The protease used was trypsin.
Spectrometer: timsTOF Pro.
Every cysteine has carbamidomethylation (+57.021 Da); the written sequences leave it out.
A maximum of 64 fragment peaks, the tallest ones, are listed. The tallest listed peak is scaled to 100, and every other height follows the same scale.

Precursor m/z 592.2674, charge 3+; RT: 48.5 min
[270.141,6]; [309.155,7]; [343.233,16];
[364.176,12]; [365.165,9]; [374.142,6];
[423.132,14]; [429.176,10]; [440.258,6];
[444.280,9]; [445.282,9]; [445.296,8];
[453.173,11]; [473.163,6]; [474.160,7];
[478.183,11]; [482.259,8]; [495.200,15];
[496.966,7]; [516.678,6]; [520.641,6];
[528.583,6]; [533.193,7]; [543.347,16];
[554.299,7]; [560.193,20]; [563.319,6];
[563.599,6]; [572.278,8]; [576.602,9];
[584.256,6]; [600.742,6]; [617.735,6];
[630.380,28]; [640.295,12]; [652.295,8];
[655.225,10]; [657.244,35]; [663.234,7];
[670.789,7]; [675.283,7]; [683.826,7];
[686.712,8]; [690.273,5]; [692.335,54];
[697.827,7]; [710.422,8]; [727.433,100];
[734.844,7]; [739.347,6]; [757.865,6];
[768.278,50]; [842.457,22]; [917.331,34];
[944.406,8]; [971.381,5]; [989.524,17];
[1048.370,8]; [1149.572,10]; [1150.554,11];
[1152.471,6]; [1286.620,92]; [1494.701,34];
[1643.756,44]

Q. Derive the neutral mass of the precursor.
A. 1773.780 Da, where the mass equals 3 times (m/z − 1.00728).

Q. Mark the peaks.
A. 727.433 = y7 | 1286.620 = y11 | 692.335 = y12²⁺ | 1643.756 = y14 | 657.244 = int(PHCFD) | 1494.701 = y13-H2O | 630.380 = y6 | 842.457 = y8 | 560.193 = int(HCFD) | 989.524 = y9 | 543.347 = y5 | 343.233 = y3 | 495.200 = int(MEPH) | 423.132 = int(CFD) | 1149.572 = y10 | 444.280 = y4 | 482.259 = int(PSVTP) | 1048.370 = b8 | 683.826 = y12-NH3²⁺

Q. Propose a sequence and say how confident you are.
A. MMEPHCFDPSVTPVK (0.99)

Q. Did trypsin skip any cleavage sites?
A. Missed cleavages: none.